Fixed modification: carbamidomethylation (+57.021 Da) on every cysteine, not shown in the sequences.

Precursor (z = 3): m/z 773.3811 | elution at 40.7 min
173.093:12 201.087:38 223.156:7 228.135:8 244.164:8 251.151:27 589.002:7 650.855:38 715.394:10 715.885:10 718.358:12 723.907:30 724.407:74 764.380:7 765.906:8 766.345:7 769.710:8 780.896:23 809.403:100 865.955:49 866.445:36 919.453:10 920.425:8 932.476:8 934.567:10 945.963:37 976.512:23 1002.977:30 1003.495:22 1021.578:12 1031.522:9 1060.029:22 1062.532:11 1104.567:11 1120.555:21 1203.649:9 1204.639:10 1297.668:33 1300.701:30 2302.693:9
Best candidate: AELNCLGMEPVQTANSRN(+0.98)GKK [strong, 90%] or AELNCLGMEPVQTAN(+0.98)SRNGKK [very weak, 10%]
PTMs: deamidation on N18
Molecular formula: C94H160N30O34S2
Calculated mass: 2317.1155 Da
Cleavages seen: 10 of 20
Protein: Chromodomain-helicase-DNA-binding protein 8 (CHD8, Q9HCK8)
Measured neutral mass: 2317.121 Da
Order taken from the database: A1-E2, M8-E9, T13-K21
Ions assigned under the best match:
173.093 12 a2+
201.087 38 b2+
223.156 7 none
228.135 8 int LN
244.164 8 none
251.151 27 none
589.002 7 none
650.855 38 y12++
715.394 10 none
715.885 10 none
718.358 12 none
723.907 30 none
724.407 74 none
764.380 7 none
765.906 8 none
766.345 7 none
769.710 8 none
780.896 23 y14++
809.403 100 y15++
865.955 49 y16++
866.445 36 none
919.453 10 none
920.425 8 none
932.476 8 none
934.567 10 none
945.963 37 y17++
976.512 23 y9+
1002.977 30 y18++
1003.495 22 none
1021.578 12 none
1031.522 9 none
1060.029 22 none
1062.532 11 none
1104.567 11 y10+
1120.555 21 none
1203.649 9 y11+
1204.639 10 none
1297.668 33 none
1300.701 30 y12+
2302.693 9 none

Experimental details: Organism(s): Homo sapiens. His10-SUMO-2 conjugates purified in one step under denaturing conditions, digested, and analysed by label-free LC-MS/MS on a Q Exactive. Sample details: strain: U2OS; treatment: untreated; time: 0 h; extract: His10-SUMO-2 conjugate purification (denaturing). Proteolysis was carried out with trypsin. Ions fragmented via HCD.